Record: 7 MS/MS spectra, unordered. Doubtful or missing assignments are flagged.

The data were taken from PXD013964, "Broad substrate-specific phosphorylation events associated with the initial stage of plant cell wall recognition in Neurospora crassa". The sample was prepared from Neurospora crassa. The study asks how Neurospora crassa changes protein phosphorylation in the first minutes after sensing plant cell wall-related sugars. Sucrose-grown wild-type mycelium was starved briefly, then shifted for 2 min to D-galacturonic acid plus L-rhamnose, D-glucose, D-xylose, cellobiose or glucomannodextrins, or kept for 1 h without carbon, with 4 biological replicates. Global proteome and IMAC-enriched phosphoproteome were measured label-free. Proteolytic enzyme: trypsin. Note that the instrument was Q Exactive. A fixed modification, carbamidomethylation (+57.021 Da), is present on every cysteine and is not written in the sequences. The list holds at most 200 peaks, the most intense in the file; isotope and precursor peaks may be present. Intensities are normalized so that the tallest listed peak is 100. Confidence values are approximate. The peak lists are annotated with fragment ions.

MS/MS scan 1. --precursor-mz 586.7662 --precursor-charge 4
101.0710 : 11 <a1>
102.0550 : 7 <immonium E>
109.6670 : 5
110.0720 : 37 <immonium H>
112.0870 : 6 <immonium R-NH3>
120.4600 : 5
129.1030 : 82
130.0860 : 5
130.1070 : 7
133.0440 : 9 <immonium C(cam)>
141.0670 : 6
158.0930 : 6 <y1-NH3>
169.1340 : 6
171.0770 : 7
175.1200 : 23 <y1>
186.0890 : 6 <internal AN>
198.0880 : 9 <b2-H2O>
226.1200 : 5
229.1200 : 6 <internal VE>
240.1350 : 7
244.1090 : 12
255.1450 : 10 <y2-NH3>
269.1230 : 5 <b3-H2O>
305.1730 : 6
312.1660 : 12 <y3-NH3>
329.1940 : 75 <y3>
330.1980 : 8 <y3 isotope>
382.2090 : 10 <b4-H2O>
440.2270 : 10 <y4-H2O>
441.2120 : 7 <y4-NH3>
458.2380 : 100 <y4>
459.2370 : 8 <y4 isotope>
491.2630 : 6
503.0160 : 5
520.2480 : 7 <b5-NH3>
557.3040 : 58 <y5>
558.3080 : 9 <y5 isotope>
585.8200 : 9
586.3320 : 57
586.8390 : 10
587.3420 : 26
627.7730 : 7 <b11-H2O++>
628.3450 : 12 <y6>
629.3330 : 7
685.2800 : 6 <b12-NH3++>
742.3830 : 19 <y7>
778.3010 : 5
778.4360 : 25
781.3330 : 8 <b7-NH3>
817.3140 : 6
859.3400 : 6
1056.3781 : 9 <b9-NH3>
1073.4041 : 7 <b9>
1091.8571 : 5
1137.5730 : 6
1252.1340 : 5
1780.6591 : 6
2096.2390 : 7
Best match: QSALHCTCDKANSENAVEGPR (90%)
Modifications: only the fixed ones
Theoretical neutral mass: 2343.0332 Da
Share of listed intensity explained: 59%
Backbone bonds with an ion: 7 of 20
Protein's organism: Neurospora crassa

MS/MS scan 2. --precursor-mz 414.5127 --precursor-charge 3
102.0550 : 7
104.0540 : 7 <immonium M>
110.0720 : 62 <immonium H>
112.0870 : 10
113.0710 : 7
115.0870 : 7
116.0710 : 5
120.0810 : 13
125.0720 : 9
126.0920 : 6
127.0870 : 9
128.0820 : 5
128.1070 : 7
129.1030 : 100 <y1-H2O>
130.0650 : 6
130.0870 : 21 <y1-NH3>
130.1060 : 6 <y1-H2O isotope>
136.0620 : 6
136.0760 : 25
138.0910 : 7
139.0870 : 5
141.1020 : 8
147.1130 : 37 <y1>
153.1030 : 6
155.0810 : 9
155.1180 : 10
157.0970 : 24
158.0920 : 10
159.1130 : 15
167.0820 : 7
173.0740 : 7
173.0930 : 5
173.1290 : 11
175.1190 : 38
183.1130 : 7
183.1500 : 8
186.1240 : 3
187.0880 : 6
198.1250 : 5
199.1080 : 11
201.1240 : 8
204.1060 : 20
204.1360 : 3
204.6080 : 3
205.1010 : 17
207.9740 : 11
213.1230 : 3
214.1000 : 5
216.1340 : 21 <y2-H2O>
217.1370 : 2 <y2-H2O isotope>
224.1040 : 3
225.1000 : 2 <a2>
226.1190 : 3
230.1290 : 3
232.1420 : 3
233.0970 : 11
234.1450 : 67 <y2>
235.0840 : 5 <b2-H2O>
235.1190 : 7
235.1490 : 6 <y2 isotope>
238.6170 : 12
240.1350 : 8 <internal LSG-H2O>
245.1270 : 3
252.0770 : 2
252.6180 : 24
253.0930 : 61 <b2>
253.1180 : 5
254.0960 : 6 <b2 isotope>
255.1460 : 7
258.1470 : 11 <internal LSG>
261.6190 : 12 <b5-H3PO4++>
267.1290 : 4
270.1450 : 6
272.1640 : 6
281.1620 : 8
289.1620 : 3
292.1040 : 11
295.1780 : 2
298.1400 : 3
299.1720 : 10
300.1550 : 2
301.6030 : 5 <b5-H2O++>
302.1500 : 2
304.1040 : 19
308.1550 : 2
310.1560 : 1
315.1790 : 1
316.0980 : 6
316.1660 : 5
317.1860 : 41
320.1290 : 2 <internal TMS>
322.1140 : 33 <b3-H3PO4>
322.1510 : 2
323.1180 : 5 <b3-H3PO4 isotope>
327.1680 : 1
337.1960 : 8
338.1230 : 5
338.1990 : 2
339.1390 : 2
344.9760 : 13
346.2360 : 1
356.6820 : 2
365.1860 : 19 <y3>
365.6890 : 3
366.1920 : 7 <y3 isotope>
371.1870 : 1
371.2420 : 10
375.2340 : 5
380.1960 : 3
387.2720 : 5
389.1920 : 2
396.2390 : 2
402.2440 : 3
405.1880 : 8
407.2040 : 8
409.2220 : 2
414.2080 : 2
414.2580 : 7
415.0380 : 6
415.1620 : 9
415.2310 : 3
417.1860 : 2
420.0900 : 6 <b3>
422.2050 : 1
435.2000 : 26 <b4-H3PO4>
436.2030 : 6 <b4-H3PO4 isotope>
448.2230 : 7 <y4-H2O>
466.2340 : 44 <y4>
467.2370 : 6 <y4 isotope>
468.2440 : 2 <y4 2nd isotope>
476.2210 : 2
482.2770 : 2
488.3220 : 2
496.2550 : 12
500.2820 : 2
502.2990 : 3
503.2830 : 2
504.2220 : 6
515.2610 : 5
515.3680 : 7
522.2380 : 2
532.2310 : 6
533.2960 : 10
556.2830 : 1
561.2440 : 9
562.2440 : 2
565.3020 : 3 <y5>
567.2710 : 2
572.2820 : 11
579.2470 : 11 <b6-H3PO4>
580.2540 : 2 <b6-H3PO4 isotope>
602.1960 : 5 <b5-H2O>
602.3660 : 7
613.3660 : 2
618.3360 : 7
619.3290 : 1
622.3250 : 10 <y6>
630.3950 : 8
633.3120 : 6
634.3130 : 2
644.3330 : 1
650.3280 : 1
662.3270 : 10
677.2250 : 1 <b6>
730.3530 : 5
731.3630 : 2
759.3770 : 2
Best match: HDS[+79.9663]LSGVTMSK (75%); or HDSLS[+79.9663]GVTMSK (20%)
The peaks do not settle the modification site.
Protein's organism: Neurospora crassa

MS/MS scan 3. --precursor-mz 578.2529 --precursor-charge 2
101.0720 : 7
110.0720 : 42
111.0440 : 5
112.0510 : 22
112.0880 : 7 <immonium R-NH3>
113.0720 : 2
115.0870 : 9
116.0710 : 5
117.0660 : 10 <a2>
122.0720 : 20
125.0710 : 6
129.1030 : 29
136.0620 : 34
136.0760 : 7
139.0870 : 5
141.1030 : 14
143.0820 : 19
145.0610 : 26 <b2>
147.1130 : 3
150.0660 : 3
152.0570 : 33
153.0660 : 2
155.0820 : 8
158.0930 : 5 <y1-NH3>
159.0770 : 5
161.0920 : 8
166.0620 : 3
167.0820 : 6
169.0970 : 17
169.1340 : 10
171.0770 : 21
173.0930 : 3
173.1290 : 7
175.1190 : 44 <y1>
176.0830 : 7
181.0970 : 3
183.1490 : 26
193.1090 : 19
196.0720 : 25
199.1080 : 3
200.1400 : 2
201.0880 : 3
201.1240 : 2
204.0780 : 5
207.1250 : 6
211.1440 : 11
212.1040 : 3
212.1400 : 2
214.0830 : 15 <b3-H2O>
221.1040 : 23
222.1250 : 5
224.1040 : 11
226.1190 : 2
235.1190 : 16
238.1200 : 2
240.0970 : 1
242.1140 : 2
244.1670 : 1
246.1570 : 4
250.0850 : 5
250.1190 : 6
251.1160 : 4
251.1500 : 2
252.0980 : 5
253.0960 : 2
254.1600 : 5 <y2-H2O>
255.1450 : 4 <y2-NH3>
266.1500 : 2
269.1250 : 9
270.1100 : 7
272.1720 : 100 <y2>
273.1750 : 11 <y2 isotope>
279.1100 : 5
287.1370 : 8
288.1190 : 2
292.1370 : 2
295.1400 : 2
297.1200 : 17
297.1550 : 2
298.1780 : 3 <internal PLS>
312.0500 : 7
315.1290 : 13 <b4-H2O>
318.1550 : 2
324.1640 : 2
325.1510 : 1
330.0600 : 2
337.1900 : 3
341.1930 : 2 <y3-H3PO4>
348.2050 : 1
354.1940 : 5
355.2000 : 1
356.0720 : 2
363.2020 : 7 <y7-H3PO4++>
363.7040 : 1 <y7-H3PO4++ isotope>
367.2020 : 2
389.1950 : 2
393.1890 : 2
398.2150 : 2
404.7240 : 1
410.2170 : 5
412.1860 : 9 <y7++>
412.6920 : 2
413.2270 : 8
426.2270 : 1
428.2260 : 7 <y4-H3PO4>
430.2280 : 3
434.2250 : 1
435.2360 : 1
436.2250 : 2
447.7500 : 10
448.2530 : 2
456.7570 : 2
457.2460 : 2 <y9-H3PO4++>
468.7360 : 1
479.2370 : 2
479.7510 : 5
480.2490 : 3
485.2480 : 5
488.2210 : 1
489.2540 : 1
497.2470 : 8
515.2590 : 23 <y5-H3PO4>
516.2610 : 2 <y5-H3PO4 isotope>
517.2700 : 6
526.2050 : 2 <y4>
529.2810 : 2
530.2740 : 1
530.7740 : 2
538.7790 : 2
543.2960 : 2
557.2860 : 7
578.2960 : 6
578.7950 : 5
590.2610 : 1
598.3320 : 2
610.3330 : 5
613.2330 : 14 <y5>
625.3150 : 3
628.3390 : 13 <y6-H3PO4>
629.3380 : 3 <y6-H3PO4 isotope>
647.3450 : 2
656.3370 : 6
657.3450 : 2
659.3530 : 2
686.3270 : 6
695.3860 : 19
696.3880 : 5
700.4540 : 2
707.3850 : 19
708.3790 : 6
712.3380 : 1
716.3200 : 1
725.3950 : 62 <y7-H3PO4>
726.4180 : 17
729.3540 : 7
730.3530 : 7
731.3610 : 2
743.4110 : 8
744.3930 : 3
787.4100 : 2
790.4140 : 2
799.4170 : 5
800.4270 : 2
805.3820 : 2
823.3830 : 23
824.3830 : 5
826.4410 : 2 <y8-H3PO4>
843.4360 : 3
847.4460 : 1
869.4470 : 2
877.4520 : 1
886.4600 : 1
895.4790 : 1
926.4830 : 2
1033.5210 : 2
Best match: GSSTPLSSS[+79.9663]PR (90%); or GSSTPLSS[+79.9663]SPR (5%)
The peaks do not settle the modification site.
Modifications: phosphorylation on S9
Theoretical neutral mass: 1154.4969 Da
Share of listed intensity explained: 30%
Backbone bonds with an ion: 6 of 10
Protein's organism: Neurospora crassa

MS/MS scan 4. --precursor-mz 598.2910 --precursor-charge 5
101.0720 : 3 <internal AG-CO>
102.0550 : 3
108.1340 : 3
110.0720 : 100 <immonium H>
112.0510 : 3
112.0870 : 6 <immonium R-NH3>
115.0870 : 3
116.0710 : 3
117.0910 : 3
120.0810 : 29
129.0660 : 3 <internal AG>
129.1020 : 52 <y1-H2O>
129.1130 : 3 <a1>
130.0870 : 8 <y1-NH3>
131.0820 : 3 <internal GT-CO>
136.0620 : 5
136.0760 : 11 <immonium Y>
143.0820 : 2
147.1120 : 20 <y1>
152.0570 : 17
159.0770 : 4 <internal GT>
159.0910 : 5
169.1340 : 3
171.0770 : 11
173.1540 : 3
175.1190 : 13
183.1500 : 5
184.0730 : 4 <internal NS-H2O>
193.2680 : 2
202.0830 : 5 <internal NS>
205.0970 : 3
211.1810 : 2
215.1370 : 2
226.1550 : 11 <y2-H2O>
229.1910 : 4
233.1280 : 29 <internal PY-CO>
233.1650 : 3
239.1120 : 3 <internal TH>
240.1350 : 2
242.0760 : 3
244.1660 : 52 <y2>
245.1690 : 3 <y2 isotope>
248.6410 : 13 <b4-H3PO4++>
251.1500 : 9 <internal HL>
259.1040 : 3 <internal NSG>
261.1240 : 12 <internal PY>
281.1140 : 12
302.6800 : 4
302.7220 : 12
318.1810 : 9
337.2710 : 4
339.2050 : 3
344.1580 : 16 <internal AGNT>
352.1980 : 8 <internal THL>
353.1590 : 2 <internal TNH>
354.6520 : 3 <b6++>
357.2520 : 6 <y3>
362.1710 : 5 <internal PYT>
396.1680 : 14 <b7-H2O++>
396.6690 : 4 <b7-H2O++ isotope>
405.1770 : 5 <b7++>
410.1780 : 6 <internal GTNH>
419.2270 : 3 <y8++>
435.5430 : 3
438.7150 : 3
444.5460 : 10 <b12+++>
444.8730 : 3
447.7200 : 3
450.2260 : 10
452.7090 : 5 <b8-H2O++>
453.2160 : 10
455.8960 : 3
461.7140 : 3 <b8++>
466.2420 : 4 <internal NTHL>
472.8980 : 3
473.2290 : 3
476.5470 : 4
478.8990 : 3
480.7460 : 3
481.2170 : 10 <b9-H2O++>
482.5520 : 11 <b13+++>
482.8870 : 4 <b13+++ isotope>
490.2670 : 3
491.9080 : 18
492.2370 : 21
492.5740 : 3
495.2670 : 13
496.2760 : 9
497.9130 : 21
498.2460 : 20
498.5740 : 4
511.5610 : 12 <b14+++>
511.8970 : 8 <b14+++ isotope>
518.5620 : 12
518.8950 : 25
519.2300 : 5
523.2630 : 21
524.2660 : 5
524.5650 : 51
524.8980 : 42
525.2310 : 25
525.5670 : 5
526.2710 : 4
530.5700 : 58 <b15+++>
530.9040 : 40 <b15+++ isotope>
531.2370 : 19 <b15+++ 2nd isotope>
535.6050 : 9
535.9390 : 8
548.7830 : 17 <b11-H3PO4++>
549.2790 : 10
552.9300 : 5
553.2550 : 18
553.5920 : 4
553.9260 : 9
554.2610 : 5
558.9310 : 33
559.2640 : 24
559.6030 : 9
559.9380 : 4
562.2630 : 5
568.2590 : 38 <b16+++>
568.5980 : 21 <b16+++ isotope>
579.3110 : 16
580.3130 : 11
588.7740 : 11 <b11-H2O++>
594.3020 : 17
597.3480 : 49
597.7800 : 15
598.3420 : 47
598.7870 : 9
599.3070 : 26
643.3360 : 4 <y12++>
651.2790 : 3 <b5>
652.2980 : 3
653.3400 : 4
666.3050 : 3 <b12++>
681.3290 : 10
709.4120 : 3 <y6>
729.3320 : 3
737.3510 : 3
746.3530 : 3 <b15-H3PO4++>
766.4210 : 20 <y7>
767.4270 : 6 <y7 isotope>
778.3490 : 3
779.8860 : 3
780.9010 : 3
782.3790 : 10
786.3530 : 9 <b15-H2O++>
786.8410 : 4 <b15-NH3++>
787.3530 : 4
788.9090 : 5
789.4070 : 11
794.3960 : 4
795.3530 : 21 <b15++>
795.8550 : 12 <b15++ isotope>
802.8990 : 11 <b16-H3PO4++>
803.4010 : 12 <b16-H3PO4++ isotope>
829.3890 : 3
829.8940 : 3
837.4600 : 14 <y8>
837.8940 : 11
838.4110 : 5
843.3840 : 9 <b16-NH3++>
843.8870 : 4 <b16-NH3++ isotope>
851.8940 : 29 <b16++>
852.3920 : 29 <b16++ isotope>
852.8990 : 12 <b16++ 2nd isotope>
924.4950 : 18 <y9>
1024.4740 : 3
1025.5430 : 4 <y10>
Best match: RRNS[+79.9663]GGTIGTNHNSGLPYTSAGNTHLPK (95%)
Modifications: phosphorylation on S4
Theoretical neutral mass: 2986.4159 Da
Share of listed intensity explained: 49%
Backbone bonds with an ion: 17 of 27
Protein's organism: Neurospora crassa

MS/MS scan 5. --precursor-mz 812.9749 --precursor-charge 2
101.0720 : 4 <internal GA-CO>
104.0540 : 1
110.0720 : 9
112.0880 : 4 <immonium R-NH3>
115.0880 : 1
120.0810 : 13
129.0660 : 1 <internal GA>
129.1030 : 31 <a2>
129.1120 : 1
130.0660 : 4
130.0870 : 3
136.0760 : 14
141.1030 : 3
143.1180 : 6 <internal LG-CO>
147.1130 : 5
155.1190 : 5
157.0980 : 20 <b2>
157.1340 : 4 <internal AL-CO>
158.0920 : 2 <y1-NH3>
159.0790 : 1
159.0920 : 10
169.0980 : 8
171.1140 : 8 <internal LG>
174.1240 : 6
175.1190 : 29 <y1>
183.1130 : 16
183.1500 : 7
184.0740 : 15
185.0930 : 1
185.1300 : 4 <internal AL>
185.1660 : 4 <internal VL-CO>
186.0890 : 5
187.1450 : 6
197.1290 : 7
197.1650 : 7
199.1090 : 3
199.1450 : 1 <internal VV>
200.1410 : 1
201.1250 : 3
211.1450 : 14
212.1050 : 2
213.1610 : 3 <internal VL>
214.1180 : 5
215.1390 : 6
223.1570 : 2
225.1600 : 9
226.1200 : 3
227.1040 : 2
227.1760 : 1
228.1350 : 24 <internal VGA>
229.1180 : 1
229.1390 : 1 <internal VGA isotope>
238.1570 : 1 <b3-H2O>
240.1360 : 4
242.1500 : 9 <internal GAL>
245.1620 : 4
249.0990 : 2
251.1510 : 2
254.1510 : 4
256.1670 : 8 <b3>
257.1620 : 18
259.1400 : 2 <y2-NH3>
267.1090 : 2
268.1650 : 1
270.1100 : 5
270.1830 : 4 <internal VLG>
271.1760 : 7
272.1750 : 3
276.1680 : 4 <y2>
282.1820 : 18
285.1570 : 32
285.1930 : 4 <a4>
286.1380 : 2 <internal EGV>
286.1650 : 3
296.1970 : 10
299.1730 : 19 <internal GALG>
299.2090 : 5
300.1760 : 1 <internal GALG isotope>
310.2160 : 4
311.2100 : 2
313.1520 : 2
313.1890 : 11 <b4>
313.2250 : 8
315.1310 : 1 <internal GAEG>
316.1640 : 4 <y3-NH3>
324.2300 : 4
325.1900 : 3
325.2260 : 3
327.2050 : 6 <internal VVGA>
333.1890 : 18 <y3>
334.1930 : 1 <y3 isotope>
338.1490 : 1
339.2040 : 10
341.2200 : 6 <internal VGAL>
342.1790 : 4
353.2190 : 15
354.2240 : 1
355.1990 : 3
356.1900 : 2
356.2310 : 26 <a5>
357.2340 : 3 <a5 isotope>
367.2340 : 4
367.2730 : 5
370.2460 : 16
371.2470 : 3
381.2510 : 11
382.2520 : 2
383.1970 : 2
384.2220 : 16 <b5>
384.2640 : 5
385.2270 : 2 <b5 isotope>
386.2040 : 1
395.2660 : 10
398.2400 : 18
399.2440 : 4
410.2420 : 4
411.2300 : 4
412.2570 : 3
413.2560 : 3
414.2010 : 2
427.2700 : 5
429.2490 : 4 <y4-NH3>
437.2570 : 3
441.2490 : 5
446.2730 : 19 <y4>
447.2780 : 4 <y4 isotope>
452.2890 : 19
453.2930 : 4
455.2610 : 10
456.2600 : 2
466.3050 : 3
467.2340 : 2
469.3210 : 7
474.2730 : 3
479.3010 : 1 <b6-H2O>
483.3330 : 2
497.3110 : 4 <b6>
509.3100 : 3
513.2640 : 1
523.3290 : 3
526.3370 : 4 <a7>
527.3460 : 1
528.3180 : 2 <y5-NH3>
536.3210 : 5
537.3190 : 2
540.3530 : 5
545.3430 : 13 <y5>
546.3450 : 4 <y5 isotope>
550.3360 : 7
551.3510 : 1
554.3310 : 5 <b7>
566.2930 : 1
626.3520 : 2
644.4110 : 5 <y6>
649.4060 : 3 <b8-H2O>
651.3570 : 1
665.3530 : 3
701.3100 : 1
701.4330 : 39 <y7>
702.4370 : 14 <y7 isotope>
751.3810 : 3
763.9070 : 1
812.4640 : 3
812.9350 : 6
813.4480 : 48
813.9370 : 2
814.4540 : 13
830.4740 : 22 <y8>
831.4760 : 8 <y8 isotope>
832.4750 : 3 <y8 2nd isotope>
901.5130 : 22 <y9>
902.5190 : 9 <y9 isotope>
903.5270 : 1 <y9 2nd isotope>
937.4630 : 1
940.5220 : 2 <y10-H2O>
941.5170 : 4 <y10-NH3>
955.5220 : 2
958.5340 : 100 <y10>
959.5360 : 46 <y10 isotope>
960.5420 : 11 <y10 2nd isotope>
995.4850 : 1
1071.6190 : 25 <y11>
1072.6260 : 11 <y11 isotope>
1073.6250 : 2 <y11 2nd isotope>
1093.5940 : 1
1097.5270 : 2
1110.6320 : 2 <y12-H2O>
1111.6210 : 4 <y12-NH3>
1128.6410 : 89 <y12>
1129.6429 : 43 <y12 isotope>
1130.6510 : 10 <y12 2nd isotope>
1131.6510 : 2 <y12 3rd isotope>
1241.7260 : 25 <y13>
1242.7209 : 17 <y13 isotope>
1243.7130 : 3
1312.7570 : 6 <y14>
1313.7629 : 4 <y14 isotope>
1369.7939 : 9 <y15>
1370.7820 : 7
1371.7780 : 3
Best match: GVVGALGLGAEGVVLGTR (99%)
Modifications: none
Theoretical neutral mass: 1623.9308 Da
Share of listed intensity explained: 57%
Backbone bonds with an ion: 16 of 17
Protein's organism: Neurospora crassa

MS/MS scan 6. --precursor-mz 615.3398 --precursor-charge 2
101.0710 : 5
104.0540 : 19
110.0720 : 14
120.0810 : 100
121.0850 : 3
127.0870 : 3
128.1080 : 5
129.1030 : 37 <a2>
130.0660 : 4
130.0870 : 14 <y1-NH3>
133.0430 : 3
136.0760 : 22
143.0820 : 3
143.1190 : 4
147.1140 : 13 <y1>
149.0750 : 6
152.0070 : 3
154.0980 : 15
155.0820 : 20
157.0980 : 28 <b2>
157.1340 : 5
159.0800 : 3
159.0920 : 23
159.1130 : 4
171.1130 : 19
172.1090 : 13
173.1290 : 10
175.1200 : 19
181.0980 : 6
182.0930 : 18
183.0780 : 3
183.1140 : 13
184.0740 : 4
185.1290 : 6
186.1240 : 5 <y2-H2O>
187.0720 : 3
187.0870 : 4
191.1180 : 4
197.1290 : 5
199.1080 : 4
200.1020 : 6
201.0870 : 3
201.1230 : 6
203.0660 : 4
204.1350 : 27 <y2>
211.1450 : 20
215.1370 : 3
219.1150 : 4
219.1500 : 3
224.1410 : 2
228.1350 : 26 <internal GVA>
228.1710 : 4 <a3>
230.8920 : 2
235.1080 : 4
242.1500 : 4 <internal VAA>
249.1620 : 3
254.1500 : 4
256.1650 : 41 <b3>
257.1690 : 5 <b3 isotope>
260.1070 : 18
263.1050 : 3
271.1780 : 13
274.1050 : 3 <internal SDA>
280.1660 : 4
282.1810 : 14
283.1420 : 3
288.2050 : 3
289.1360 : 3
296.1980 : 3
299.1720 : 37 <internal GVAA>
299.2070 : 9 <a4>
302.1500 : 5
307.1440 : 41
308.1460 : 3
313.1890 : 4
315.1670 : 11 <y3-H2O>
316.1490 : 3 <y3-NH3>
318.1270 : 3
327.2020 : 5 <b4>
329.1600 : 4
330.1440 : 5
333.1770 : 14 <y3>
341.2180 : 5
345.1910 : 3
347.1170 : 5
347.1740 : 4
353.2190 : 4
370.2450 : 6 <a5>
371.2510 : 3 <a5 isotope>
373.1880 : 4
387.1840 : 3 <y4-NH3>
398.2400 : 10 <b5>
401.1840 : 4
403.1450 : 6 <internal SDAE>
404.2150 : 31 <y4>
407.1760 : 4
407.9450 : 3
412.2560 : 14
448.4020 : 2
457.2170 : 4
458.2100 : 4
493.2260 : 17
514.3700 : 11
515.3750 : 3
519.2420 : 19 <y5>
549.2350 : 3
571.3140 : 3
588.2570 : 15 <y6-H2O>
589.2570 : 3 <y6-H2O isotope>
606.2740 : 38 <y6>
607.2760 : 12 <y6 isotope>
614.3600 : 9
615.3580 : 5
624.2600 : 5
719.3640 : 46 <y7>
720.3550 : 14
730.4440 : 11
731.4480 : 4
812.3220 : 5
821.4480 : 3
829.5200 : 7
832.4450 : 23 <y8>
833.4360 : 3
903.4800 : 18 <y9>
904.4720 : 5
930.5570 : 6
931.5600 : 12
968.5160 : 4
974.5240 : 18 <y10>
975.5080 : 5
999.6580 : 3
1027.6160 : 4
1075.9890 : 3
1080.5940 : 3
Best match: VGVAAIISDAEGK (99%)
Modifications: none
Theoretical neutral mass: 1228.6663 Da
Share of listed intensity explained: 40%
Backbone bonds with an ion: 11 of 12
Protein's organism: Neurospora crassa

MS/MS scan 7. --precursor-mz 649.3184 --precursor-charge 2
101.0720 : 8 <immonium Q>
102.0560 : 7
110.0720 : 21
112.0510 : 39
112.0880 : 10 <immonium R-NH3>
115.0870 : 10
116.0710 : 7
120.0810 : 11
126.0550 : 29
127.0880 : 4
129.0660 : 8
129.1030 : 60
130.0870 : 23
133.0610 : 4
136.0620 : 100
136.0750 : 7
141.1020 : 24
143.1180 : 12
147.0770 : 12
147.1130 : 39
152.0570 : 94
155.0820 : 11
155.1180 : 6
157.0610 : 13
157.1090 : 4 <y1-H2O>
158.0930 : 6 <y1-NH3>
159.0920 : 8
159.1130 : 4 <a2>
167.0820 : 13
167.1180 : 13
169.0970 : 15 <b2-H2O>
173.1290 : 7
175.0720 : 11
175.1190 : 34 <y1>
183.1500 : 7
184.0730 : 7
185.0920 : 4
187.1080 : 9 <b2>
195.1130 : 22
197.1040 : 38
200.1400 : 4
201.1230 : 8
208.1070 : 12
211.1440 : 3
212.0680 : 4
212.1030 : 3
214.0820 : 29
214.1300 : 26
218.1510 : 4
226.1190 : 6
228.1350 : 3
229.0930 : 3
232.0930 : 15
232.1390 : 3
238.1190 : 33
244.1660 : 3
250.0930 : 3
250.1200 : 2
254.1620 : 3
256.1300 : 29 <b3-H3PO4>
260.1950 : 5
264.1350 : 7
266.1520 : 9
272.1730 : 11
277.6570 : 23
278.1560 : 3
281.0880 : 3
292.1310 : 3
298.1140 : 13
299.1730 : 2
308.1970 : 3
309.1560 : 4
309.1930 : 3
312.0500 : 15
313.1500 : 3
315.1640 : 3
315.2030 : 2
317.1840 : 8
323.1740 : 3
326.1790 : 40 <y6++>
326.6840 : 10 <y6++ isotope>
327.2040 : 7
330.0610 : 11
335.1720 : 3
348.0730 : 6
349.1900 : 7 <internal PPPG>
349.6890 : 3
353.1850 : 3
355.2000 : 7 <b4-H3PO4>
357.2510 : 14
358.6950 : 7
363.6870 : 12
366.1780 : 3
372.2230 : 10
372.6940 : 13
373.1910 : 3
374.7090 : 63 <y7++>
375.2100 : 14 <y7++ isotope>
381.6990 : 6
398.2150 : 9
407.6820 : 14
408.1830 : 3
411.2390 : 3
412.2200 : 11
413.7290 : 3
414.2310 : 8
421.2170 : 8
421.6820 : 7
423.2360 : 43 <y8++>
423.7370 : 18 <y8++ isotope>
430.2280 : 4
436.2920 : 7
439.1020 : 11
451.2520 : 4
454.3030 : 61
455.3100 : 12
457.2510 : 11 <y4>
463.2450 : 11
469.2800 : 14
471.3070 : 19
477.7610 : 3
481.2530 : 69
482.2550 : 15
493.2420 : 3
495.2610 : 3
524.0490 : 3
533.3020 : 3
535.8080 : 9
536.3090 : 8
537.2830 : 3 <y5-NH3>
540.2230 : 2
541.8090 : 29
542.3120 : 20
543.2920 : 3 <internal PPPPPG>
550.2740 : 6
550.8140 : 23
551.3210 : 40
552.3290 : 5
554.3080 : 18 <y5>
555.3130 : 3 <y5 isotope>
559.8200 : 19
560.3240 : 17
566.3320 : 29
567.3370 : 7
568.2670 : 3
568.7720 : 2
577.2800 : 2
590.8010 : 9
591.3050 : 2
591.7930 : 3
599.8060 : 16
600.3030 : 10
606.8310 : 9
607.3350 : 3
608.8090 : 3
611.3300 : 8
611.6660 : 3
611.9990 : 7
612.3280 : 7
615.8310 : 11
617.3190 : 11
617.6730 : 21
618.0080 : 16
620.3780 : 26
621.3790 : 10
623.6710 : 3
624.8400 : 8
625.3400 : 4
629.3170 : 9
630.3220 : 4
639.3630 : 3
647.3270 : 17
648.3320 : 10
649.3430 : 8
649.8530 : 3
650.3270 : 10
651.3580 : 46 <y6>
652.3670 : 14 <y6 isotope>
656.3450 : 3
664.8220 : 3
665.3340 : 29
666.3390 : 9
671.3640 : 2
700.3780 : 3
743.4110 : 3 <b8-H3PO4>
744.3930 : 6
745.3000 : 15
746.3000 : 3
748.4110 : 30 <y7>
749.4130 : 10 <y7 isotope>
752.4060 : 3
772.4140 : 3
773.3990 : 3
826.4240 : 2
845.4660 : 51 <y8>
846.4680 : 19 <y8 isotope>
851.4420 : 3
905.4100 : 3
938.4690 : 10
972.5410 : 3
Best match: VSS[+79.9663]VPPPPPGQR (70%); or VS[+79.9663]SVPPPPPGQR (25%)
The peaks do not settle the modification site.
Protein's organism: Neurospora crassa